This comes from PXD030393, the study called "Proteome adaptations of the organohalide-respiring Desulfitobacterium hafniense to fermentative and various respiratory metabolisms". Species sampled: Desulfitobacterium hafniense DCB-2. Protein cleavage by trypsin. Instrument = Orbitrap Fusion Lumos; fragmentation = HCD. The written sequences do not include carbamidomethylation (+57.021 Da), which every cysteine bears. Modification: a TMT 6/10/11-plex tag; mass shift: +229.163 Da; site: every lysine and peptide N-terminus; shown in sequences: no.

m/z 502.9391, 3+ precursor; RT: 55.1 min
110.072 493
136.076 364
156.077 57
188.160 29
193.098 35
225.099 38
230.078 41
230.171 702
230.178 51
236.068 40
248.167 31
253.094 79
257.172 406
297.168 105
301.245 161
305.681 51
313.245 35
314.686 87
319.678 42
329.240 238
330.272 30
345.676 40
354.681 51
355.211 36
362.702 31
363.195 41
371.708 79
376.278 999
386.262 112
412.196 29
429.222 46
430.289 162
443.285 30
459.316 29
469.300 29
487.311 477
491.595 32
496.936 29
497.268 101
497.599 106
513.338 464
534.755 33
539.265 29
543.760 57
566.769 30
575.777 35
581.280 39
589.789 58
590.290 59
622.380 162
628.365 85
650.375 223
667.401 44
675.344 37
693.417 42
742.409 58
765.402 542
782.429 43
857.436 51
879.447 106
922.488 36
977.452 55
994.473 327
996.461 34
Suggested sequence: VTGYDNDHK - 0.99
Elemental formula: C60[13C]8H105N15[15N]2O21; Monoisotopic mass: 1505.7880 Da; Precursor error: +5.0 ppm; Intensity explained: 86%; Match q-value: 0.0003; Species: Desulfitobacterium hafniense; Observed mass: 1505.795 Da; Order not shown by the fragments: none
Peaks accounted for: 110.072 -> H immonium | 136.076 -> Y immonium | 225.099 -> internal DH-CO | 230.078 -> internal DN | 230.171 -> whole tag | 253.094 -> internal DH | 257.172 -> y2++ | 301.245 -> a1+ | 305.681 -> y3-H2O++ | 314.686 -> y3++ | 329.240 -> b1+ | 362.702 -> y4-H2O++ | 363.195 -> y4-NH3++ | 371.708 -> y4++ | 376.278 -> y1+ | 429.222 -> y5++ | 430.289 -> b2+ | 459.316 -> a3+ | 469.300 -> b3-H2O+ | 487.311 -> b3+ | 496.936 -> parent-H2O+++ | 497.268 -> parent-NH3+++ | 497.599 -> parent-NH3+++ M+1 | 513.338 -> y2+ | 539.265 -> y7++ | 581.280 -> y8-NH3++ | 589.789 -> y8++ | 590.290 -> y8++ M+1 | 622.380 -> a4+ | 628.365 -> y3+ | 650.375 -> b4+ | 742.409 -> y4+ | 765.402 -> b5+ | 857.436 -> y5+ | 879.447 -> b6+ | 977.452 -> b7-NH3+ | 994.473 -> b7+